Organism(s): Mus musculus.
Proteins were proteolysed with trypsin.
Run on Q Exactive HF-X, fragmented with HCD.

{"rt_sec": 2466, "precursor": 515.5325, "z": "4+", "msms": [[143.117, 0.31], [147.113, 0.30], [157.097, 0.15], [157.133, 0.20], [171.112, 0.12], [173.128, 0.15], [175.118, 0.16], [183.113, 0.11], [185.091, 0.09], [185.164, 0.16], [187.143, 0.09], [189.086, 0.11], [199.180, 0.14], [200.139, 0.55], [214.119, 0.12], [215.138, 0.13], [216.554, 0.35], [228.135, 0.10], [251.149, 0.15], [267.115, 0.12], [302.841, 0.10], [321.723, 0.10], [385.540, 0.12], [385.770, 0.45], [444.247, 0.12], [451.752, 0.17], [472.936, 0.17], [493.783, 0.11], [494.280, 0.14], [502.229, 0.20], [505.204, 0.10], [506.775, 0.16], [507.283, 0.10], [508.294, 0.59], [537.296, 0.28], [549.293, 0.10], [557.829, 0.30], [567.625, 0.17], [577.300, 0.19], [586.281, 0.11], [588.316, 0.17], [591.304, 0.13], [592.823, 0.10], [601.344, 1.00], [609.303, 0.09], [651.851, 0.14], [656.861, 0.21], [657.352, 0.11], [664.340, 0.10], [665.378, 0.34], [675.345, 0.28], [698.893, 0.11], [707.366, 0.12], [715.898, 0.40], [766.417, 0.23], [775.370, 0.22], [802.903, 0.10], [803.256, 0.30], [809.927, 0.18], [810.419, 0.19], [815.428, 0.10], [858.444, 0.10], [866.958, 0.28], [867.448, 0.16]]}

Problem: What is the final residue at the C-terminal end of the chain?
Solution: Lysine [K].

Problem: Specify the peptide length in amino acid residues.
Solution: Residue count: 19.

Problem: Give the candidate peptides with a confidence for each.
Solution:
#1 GVGLNSTTQSVLSRPMQRK, 99%

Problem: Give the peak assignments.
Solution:
147.113: y1
451.752: y7(2+)
508.294: y8(2+)
557.829: y9(2+)
601.344: y10(2+)
665.378: y11(2+)
715.898: y12(2+)
766.417: y13(2+)
866.958: y15(2+)
157.097: b2
214.119: b3
656.861: y11-NH3(2+)